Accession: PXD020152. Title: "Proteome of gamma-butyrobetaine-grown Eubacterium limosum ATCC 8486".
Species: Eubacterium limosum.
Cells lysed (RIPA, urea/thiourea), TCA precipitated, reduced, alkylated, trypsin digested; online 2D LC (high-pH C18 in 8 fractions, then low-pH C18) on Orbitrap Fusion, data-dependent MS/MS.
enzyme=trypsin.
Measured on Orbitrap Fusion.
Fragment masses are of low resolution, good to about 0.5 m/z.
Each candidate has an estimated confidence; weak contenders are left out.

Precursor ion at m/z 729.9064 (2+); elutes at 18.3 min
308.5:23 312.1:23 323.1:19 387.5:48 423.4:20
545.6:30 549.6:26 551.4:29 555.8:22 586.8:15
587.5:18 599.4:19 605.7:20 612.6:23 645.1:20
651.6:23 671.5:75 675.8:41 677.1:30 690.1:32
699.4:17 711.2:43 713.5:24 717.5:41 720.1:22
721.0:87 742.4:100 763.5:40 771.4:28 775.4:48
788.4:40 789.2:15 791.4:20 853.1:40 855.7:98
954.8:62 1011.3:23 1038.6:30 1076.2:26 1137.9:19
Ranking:
* GDGQFVLAGNILVR - 0.90
Calculated monoisotopic mass: 1457.7991 Da
Error: -0.6 ppm
Explained intensity: 48%
Cleavages seen: 6 of 13
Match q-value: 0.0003
Protein's organism: Eubacterium limosum
Residues whose order the peaks leave open: G1-Q4, G9-I11, L12-R14
Interpreted peaks: 387.5 y3, 551.4 y10^2, 587.5 b6-NH3, 671.5 y6, 699.4 b7-H2O, 717.5 b7, 721.0 p-H2O^2, 742.4 y7, 771.4 b8-NH3, 788.4 b8, 789.2 b8 isotope, 855.7 y8, 954.8 y9